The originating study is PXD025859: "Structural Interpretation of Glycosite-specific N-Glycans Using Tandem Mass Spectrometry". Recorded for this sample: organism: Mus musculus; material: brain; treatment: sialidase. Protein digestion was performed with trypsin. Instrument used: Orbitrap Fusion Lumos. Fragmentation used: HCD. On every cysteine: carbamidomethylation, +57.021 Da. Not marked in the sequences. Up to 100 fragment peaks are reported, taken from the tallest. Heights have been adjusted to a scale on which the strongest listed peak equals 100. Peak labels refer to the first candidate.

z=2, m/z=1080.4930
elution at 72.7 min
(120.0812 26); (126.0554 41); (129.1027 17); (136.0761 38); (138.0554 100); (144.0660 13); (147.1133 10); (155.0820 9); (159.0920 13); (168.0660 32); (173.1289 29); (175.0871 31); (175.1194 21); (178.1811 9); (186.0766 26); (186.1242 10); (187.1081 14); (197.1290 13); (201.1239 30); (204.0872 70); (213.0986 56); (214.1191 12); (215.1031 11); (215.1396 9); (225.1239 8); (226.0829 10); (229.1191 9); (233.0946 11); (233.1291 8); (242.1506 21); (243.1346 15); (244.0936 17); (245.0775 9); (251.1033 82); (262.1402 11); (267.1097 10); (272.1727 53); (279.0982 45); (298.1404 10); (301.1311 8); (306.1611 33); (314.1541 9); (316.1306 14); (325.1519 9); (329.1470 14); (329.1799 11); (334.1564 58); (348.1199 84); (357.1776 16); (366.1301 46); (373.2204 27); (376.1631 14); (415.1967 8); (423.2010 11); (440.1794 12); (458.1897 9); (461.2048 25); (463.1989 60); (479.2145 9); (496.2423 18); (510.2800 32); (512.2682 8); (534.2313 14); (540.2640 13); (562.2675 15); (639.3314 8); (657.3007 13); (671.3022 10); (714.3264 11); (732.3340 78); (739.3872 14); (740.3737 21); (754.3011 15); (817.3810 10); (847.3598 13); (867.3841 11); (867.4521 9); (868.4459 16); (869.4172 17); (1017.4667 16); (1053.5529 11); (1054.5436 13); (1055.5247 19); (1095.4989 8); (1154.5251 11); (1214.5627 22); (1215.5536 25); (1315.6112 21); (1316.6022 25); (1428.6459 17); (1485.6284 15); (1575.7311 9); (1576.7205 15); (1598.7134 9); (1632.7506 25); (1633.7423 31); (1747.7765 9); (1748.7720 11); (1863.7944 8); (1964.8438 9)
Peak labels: 120.0812 (immonium F), 136.0761 (immonium Y), 159.0920 (immonium W), 213.0986 (y2), 306.1611 (a2), 334.1564 (b2), 357.1776 (int PTGT), 376.1631 (y3), 415.1967 (int WEV), 423.2010 (int HGID), 463.1989 (b3), 534.2313 (y5), 562.2675 (b4), 657.3007 (int PTGTYH), 714.3264 (y7-H2O), 732.3340 (y7), 847.3598 (y8), 1017.4667 (y10), 1154.5251 (y11), 1428.6459 (b12), 1485.6284 (y14), 1598.7134 (y15)
Possible peptides:
  FWEVISDEHGIDPTGTYHG	99%
Mods: none
Molecular formula: C98H134N24O32
Calculated monoisotopic mass: 2158.9596 Da
Precursor error: +5.5 ppm
Share of listed intensity explained: 26%
Cleavages seen: 11 of 18
Neutral mass: 2158.971 Da
Specificity: one end was not made by the enzyme